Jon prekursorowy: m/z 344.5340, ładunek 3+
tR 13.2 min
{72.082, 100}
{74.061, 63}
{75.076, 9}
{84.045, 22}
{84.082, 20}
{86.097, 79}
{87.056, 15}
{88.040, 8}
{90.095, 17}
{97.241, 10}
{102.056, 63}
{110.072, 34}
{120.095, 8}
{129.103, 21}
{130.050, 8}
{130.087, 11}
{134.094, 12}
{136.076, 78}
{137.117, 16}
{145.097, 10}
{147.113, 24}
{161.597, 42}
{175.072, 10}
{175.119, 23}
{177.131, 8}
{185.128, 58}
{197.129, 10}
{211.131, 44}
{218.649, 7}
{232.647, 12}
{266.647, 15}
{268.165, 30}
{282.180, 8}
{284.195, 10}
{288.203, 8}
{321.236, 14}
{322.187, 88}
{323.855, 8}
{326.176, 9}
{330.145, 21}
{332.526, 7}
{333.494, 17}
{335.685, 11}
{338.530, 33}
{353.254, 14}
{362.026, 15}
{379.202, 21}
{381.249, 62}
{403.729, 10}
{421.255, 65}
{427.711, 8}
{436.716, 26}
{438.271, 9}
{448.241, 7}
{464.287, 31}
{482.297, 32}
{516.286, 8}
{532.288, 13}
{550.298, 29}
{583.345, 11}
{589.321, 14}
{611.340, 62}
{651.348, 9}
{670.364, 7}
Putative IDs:
1. R(+10)TLTEVHR(+10): 99%
Modified residues: a heavy SILAC label on R1 and a heavy SILAC label on R8
Molecular formula: C30[13C]12H74N8[15N]8O13
Backbone bonds with an ion: 6 of 7
Precursor neutral mass: 1030.580 Da
Identified fragments:
72.082: Imm-V
74.061: Imm-T
84.045: Imm-E-H2O
86.097: Imm-L/I
102.056: Imm-E
110.072: Imm-H
161.597: y2 2+
185.128: y1
211.131: y3 2+
232.647: b4-H2O 2+
266.647: y4-H2O 2+
268.165: b2
322.187: y2
326.176: y5 2+
338.530: p-H2O 3+
353.254: a3
381.249: b3
421.255: y3
464.287: b4-H2O
482.297: b4
532.288: y4-H2O
550.298: y4
583.345: a5
611.340: b5
651.348: y5

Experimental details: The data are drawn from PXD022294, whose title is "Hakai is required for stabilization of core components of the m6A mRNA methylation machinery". The sample under study is from Drosophila melanogaster. The sample: strain: S2R+; material: cells; silac mix: Hakai knockdown (heavy) vs lacZ control knockdown (light), forward. Proteins were digested with trypsin. Instrument: Q Exactive Plus, HCD.